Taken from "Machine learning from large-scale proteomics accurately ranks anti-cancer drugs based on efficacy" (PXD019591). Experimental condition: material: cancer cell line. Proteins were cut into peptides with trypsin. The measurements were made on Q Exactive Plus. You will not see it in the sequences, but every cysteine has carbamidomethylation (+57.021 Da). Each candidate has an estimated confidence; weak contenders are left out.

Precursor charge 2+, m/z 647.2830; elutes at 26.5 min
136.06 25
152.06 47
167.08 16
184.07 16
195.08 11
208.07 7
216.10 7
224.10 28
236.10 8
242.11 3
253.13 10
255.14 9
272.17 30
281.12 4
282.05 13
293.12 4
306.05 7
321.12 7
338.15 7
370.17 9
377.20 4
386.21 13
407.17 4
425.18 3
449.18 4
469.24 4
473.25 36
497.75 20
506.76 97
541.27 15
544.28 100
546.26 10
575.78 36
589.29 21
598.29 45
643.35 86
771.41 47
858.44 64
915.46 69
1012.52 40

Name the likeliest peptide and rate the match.
NS[Phospho]PGSQVASNPR - high

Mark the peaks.
| m/z | ion |
|---|---|
| 544.28 | y5 |
| 506.76 | y10^2+ |
| 643.35 | y6 |
| 915.46 | y9 |
| 858.44 | y8 |
| 771.41 | y7 |
| 598.29 | p-H3PO4^2+ |
| 1012.52 | y10 |
| 473.25 | y4 |
| 272.17 | y2 |
| 224.10 | PGS-H2O internal |
| 497.75 | y10-H2O^2+ |
| 184.07 | b2-H3PO4 |
| 541.27 | y11-H3PO4^2+ |
| 386.21 | y3 |
| 282.05 | b2 |
| 370.17 | PGSQ internal |
| 255.14 | y2-NH3 |
| 338.15 | b4-H3PO4 |
| 216.10 | SQ internal |
| 469.24 | PGSQV internal |
| 281.12 | b3-H3PO4 |
| 377.20 | y7-H2O^2+ |
| 242.11 | PGS internal |
| 425.18 | b5-H3PO4 |

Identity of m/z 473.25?
Ion: y4. m/z: 473.25. Corresponds to the last 4 residues (SNPR), charge 1+.

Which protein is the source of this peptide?
5'-3' exoribonuclease 2 (XRN2, Q9H0D6), residues 447 to 458.

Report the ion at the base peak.
For m/z 544.28, the assignment is y5: the last 5 residues (ASNPR), charge 1+.

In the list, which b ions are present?
b2.